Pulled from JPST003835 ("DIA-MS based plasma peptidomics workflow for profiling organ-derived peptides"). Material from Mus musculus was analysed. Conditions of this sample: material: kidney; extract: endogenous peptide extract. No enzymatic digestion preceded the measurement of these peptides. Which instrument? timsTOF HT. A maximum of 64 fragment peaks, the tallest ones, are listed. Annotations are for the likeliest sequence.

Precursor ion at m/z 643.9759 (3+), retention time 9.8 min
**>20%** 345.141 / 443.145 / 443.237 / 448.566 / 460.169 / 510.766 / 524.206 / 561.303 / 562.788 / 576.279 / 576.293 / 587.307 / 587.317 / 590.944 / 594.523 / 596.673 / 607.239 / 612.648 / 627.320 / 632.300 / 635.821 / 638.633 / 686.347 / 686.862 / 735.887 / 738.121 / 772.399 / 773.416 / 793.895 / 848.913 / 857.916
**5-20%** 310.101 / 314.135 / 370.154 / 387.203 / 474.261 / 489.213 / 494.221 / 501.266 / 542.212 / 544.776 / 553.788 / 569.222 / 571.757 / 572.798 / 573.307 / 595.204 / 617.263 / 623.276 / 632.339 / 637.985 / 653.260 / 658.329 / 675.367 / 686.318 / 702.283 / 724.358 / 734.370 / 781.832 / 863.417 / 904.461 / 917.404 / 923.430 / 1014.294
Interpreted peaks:
y13++	686.347
y16++	857.916
b3	345.141
y5	587.317
y14++	735.887
y11-H2O++	562.788
y16-H2O++	848.913
y12-NH3++	627.320
b4-NH3	443.145
b4	460.169
y9++	443.237
y12++	635.821
y8	772.399
b5-NH3	542.212
precursor-H2O+++	637.985
Peptide: TNEDVTQEQLGGAKTHTT
ID confidence: probable, 90%
Close rivals: nothing close
Modified residues: none | Precursor error: -0.9 ppm | Share of listed intensity explained: 36% | From protein: Propionyl-CoA carboxylase beta chain, mitochondrial (Pccb, Q99MN9) | Organism: Mus musculus | Residues whose order the peaks leave open: T1-N2, Q7-Q9, G11-A13, K14-T18